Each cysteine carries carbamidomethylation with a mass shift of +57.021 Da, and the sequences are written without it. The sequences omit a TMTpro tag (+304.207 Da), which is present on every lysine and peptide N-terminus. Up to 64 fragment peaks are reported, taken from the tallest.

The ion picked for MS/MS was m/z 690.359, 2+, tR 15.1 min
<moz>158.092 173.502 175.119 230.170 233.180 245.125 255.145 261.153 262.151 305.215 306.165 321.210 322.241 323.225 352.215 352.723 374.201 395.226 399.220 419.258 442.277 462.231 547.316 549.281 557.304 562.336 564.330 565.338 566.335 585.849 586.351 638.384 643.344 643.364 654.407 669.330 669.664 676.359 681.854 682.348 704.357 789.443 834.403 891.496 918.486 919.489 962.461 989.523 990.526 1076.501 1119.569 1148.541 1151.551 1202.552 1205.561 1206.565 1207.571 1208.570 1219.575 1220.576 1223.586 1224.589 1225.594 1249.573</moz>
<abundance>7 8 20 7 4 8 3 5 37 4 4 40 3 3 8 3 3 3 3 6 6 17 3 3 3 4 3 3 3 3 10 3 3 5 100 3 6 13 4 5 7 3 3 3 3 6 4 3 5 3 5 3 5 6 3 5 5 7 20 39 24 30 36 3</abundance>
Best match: NQELEAESR (confidence 99%)
Mods: only the fixed ones; Calculated monoisotopic mass: 1378.7013 Da; Share of listed intensity explained: 22%; Cleavages seen: 8 of 8; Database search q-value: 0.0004; Measured neutral mass: 1378.703 Da
Ions assigned: 175.12 [y1 +R] | 262.15 [y2 +S] | 462.23 [y4 +AE] | 704.36 [y6 +LE] | 419.26 [b1 +N] | 547.32 [b2 +Q] | 676.36 [b3 +E] | 789.44 [b4 +L] | 918.49 [b5 +E] | 989.52 [b6 +A] | 158.09 [y1-17] | 245.13 [y2-17] | 305.22 [whole tag]

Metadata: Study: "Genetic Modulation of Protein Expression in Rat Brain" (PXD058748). The sample originates from Rattus norvegicus. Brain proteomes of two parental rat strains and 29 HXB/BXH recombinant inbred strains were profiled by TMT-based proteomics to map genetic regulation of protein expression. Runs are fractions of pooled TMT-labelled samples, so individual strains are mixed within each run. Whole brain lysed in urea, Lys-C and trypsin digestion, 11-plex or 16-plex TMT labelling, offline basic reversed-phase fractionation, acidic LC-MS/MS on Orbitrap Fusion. Digestion: trypsin. Mass spectrometer Orbitrap Fusion, fragmentation HCD.